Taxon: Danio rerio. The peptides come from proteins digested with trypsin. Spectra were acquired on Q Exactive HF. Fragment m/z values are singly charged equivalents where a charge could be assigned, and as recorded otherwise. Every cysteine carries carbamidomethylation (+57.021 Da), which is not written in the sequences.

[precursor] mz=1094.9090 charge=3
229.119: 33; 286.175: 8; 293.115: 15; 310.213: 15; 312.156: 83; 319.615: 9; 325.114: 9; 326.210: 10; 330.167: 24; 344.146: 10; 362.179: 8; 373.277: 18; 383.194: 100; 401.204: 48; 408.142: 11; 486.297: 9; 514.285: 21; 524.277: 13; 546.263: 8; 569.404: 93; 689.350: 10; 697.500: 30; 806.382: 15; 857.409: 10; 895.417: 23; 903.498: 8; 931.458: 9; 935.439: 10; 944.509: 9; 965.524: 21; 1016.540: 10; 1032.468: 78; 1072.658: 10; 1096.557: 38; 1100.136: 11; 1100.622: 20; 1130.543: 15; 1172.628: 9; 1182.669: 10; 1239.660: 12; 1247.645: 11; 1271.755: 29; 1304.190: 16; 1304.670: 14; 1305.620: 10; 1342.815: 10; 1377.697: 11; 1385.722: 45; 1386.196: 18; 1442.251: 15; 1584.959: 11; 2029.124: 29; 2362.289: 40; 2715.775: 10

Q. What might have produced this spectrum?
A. DLTALYEDYGITLDDLEASLM(+15.99)NLKPVLLK (99%)

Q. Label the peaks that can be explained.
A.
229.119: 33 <b2>; 286.175: 8 <internal-LTA>; 293.115: 15 <internal-YE>; 310.213: 15 <internal-PVL>; 312.156: 83 <b3-H2O>; 319.615: 9 <none>; 325.114: 9 <none>; 326.210: 10 <none>; 330.167: 24 <b3>; 344.146: 10 <internal-LDD>; 362.179: 8 <none>; 373.277: 18 <y3>; 383.194: 100 <b4-H2O>; 401.204: 48 <b4>; 408.142: 11 <internal-YED>; 486.297: 9 <none>; 514.285: 21 <b5>; 524.277: 13 <none>; 546.263: 8 <none>; 569.404: 93 <y5>; 689.350: 10 <none>; 697.500: 30 <y6>; 806.382: 15 <b7>; 857.409: 10 <none>; 895.417: 23 <none>; 903.498: 8 <none>; 931.458: 9 <none>; 935.439: 10 <none>; 944.509: 9 <none>; 965.524: 21 <none>; 1016.540: 10 <none>; 1032.468: 78 <none>; 1072.658: 10 <none>; 1096.557: 38 <none>; 1100.136: 11 <y20^2>; 1100.622: 20 <none>; 1130.543: 15 <none>; 1172.628: 9 <y21-H2O^2>; 1182.669: 10 <none>; 1239.660: 12 <none>; 1247.645: 11 <none>; 1271.755: 29 <y11>; 1304.190: 16 <none>; 1304.670: 14 <none>; 1305.620: 10 <none>; 1342.815: 10 <y12>; 1377.697: 11 <none>; 1385.722: 45 <none>; 1386.196: 18 <none>; 1442.251: 15 <none>; 1584.959: 11 <y14>; 2029.124: 29 <y18>; 2362.289: 40 <y21>; 2715.775: 10 <none>